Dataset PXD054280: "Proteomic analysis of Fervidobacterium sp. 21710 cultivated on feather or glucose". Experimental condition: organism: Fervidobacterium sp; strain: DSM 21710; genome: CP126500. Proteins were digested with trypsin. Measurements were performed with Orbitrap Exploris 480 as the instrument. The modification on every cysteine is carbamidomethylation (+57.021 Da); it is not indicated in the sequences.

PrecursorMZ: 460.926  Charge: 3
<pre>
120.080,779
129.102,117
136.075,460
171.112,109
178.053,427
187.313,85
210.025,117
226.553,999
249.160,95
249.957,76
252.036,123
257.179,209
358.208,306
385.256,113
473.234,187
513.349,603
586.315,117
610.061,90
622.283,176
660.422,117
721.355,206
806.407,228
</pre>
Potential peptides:
1. DGGKTYVFPIRK (very likely)
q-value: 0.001 | Precursor neutral mass: 1379.756 Da
Peak identities: imm F at 120.08; y(1)-18 at 129.10; imm Y at 136.08; y(4)^2 at 257.18; y(4) at 513.35; b(6) at 622.28; y(5) at 660.42; b(7) at 721.36